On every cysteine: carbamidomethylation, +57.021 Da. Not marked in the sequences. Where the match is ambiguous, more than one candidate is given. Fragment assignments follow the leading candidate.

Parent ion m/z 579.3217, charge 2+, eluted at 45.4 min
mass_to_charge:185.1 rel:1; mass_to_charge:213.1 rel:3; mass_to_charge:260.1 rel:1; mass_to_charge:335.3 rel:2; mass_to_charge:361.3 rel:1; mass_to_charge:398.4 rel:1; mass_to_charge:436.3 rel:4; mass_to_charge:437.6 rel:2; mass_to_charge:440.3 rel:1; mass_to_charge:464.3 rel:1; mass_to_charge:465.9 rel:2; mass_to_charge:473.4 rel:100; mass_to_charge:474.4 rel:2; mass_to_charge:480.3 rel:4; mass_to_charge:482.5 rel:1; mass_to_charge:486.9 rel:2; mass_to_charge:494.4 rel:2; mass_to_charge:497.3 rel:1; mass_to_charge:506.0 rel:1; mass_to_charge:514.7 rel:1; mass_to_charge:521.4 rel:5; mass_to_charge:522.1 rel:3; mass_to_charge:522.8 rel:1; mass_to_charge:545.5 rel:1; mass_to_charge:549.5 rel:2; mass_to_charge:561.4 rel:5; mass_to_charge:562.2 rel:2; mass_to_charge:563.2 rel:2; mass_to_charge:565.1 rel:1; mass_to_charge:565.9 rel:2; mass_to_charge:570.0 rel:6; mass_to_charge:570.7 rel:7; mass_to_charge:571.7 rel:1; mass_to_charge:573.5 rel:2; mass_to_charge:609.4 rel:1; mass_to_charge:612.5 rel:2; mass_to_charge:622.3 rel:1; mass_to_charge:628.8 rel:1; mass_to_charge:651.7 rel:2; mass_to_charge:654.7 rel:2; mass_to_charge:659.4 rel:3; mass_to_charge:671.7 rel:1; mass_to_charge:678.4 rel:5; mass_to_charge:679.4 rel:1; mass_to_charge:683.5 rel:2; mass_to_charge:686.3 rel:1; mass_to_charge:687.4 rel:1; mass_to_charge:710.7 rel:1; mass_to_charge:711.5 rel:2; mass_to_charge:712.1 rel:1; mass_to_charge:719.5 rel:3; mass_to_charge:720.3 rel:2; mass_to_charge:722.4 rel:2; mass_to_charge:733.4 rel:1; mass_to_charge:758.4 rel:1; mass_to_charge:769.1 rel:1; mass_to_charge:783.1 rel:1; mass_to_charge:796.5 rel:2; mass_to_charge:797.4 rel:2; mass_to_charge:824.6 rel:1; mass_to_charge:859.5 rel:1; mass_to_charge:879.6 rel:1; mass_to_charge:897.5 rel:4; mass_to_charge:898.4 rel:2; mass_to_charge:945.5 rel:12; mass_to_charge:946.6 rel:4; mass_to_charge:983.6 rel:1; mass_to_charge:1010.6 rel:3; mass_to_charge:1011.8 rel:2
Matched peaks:
* 436.3 = y3
* 549.5 = y4
* 678.4 = y5
* 945.5 = y8
* 473.4 = y8++
* 213.1 = b2
* 480.3 = b5
* 722.4 = b7
* 679.4 = y5 13C
* 946.6 = y8 13C
Best hit: VLPGIEITCR - high, 99%
Chemical formula: C50H88N14O15S; Calculated mass: 1156.6274 Da; Error: +1.2 ppm; Bonds covered: 4 of 9; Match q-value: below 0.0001; Observed mass: 1156.629 Da; Stretches of unproven order: V1-L2, P3-I5, T8-R10

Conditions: Taxonomy: Cutibacterium granulosum DSM 20700. Digestion protease: trypsin. Recorded with CID fragmentation (instrument: Orbitrap Fusion Lumos). Fragment masses are of low resolution, good to about 0.5 m/z.